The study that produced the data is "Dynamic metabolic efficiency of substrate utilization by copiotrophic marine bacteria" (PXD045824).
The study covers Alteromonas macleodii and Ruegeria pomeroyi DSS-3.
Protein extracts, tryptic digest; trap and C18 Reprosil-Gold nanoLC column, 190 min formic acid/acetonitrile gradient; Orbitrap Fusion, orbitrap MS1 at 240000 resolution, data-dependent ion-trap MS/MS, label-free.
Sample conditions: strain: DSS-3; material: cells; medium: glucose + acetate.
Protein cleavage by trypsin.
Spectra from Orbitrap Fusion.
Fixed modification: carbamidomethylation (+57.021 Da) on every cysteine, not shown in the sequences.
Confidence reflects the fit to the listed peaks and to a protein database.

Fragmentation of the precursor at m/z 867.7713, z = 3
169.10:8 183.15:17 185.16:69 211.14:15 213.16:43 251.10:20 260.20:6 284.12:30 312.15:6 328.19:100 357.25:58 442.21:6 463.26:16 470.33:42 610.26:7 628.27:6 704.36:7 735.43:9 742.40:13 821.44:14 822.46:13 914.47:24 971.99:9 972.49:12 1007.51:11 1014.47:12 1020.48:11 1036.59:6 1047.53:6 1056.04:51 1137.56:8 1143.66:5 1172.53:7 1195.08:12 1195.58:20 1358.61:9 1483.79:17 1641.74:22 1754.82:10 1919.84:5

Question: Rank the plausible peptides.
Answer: LVDYPADWGTPGADRMTGLDLPIK (confidence 99%)

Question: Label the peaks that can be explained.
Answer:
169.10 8 int(PA)
183.15 17 int(LP-CO)
185.16 69 a2
211.14 15 int(LP)
213.16 43 b2
251.10 20 n/a
260.20 6 y2
284.12 30 int(PAD)
312.15 6 n/a
328.19 100 b3
357.25 58 y3
442.21 6 int(WGTP)
463.26 16 n/a
470.33 42 y4
610.26 7 n/a
628.27 6 int(PADWGT)
704.36 7 n/a
735.43 9 n/a
742.40 13 y14 2+
821.44 14 n/a
822.46 13 n/a
914.47 24 y17 2+
971.99 9 y18 2+
972.49 12 y18 2+ iso1
1007.51 11 y19 2+
1014.47 12 n/a
1020.48 11 n/a
1036.59 6 n/a
1047.53 6 y20-NH3 2+
1056.04 51 y20 2+
1137.56 8 y21 2+
1143.66 5 y10
1172.53 7 n/a
1195.08 12 y22 2+
1195.58 20 y22 2+ iso1
1358.61 9 n/a
1483.79 17 y14
1641.74 22 n/a
1754.82 10 n/a
1919.84 5 n/a

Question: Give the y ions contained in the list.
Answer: y2, y3, y4, y10, y14, y17, y18, y19, y20, y21 and y22.

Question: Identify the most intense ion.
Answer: The peak at m/z 328.19 is the ion b3, which here means the first 3 residues (LVD), charge 1+.

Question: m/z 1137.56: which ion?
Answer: m/z 1137.56 = y21 2+; the last 21 residues (YPADWGTPGADRMTGLDLPIK), charge 2+.